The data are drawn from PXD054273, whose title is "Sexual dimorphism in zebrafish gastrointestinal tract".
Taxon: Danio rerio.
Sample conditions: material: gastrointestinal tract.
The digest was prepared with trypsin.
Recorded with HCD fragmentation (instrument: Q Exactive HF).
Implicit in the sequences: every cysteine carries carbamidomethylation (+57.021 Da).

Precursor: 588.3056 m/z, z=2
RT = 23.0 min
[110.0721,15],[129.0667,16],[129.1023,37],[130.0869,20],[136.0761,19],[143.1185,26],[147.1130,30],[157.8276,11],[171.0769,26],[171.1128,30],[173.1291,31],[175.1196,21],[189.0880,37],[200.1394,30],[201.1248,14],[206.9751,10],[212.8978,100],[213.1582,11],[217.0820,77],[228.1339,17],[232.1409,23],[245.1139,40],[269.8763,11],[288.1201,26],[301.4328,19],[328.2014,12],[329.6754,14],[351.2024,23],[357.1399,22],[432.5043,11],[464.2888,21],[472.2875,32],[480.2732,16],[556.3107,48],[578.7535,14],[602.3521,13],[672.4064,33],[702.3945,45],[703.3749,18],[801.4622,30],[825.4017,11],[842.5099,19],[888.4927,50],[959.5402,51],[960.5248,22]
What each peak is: 147.1130 is y1; 351.2024 is y3; 464.2888 is y4; 702.3945 is y6; 801.4622 is y7; 888.4927 is y8; 959.5402 is y9; 480.2732 is y9^2; 217.0820 is b2; 288.1201 is b3; 825.4017 is b8; 129.1023 is y1-H2O; 130.0869 is y1-NH3; 357.1399 is b4-H2O; 189.0880 is a2; 110.0721 is immonium H
Putative IDs:
#1 TDASVTHIGFK | secure, 99%
Modified residues: none; Calculated monoisotopic mass: 1174.5982 Da; Intensity explained: 42%; Measured neutral mass: 1174.597 Da; Stretches of unproven order: T1-D2, T6-H7, G9-F10